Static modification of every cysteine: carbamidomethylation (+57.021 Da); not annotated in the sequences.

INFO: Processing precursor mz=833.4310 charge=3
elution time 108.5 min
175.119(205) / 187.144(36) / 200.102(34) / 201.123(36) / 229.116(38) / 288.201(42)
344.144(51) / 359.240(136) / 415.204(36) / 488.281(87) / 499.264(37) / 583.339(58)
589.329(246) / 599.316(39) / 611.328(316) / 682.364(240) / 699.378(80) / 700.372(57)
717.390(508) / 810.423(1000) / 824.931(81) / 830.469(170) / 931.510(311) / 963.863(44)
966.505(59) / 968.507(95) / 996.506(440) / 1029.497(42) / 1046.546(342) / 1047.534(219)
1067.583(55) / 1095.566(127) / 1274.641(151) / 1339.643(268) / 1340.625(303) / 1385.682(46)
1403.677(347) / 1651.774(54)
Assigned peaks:
y1 +R	175.119
y2 +I	288.201
y3 +A	359.240
y4 +E	488.281
y5 +T	589.329
y6 +Q	717.390
y7 +L	830.469
y8 +T	931.510
y9 +D	1046.546
y11 +DL	1274.641
y12 +E	1403.677
b3 +[Gln->pyro-Glu]-QRF	415.204
b5 +PV	611.328
b6 +A	682.364
b7 +Q	810.423
b8 +W	996.506
b9 +V	1095.566
b11 +ED	1339.643
y6-H2O	699.378
y6-NH3	700.372
y12-H2O	1385.682
b14-NH3	1651.774
a8	968.507
int(AQ)	200.102
int(VE-CO)	201.123
int(VE)	229.116
int(VED)	344.144
Call: [Gln->pyro-Glu]-QRFPVAQWVEDLDTLQTEAIR - 0.99
Modified residues: cyclisation to pyroglutamate on the N-terminus; Formula: C112H172N30O35; Monoisotopic mass: 2497.2601 Da; Matched intensity: 85%; Backbone bonds with an ion: 17 of 20; Source protein: alpha-1,3-glucan synthase (SMACR_05986, A0A8S8ZUS7); Observed mass: 2497.271 Da; Residues whose order the peaks leave open: Q1-F3, P4-V5

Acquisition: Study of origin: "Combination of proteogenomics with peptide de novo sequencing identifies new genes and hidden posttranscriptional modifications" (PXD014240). Sample: Sordaria macrospora. Sample details: strain: R19027 (wild type); genotype: wild type; genome: PRJNA391581; material: mycelium; time: 7 days; medium: BMM liquid medium; method: trypsin digestion, pH 8. Proteolysis: trypsin.